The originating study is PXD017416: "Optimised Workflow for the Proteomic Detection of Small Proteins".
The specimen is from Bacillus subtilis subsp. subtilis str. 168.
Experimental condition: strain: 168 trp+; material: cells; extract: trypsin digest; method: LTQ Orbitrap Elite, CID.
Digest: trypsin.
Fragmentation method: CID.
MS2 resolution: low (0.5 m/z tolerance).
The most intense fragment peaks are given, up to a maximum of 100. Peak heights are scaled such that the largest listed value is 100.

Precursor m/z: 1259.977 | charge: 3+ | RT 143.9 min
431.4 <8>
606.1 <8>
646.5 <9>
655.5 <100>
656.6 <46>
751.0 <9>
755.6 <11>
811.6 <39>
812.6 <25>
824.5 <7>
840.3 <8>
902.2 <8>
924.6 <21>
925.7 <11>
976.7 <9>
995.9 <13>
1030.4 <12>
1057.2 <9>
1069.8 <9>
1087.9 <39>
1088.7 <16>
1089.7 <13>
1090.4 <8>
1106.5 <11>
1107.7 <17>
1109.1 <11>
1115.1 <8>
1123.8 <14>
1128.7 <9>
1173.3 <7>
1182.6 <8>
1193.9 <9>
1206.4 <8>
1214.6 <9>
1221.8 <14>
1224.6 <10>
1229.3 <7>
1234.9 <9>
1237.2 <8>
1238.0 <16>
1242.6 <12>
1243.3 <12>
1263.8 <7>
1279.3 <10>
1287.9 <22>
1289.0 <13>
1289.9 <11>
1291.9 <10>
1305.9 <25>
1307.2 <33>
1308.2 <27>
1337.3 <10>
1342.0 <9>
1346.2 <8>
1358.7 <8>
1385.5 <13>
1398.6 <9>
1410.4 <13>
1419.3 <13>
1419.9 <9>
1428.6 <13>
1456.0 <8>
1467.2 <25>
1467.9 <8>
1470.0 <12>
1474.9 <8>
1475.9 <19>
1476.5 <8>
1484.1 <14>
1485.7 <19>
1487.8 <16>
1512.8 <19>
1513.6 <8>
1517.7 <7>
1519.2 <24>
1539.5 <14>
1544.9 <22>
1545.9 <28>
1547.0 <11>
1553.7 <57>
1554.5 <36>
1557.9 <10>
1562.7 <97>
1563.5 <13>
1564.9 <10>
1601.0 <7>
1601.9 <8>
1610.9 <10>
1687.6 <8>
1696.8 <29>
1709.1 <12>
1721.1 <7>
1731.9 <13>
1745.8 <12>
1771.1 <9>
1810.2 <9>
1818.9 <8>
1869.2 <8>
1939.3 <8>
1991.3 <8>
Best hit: AILHNENSILTVSTYLDGQ(+0.98)YGADDVYIGVPAVVNR
ID confidence: about even
Competing matches: AILHNEN(+0.98)SILTVSTYLDGQYGADDVYIGVPAVVNR (less likely); AILHN(+0.98)ENSILTVSTYLDGQYGADDVYIGVPAVVNR (less likely)
Measured neutral mass: 3776.909 Da
Peak assignments for the first candidate:
  655.5 y6
  811.6 y8
  924.6 y9
  1087.9 y10
  1487.8 y14
  1544.9 y15
  1193.9 y22^2
  1237.2 y23^2
  1305.9 b12
  1346.2 b25^2
  1512.8 b28^2
  1562.7 b29^2
  1610.9 b30^2
  1745.8 b33^2
  1601.9 b30-H2O^2
  1287.9 b24-H2O^2 or b12-H2O
  1337.3 y25^2 or b25-H2O^2
  656.6 y6 M+1
  812.6 y8 M+1
  925.7 y9 M+1